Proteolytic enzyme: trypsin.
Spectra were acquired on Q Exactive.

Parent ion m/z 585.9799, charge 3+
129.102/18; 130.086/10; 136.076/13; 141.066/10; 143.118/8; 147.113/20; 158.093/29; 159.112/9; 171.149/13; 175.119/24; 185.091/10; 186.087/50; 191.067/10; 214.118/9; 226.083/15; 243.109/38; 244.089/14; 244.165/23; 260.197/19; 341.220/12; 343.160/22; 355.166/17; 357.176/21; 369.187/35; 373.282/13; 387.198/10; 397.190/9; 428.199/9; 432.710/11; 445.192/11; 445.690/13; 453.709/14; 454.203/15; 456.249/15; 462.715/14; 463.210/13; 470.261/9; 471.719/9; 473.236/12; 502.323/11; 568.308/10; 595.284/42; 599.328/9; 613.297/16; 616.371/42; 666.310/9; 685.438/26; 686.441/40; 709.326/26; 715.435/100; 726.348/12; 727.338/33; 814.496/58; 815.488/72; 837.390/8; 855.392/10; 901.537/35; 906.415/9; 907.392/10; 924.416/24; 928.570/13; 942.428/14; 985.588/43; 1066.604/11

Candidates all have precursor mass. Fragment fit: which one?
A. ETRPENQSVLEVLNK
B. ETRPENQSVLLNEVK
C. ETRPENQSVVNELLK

ETRPENQSVVNELLK (C). Tally of matched b and y ions: 11 for A, 11 for B and 15 for C.

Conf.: 99%
Labelled peaks: y1-H2O+ at 129.102, y1-NH3+ at 130.086, y1+ at 147.113, int. VN at 214.118, int. NQ at 243.109, y2+ at 260.197, int. VNE at 343.160, b6-H2O++ at 355.166, int. NEL at 357.176, b3-H2O+ at 369.187, y3+ at 373.282, b3+ at 387.198, b7++ at 428.199, int. VNEL at 456.249, b8-H2O++ at 462.715, b8-NH3++ at 463.210, int. NELL at 470.261, b8++ at 471.719, y4+ at 502.323, b5-H2O+ at 595.284, b5+ at 613.297, y5+ at 616.371, b6-H2O+ at 709.326, y6+ at 715.435, b6+ at 727.338, y7+ at 814.496, b7-H2O+ at 837.390, b7+ at 855.392, y8+ at 901.537, b8-H2O+ at 924.416, b8+ at 942.428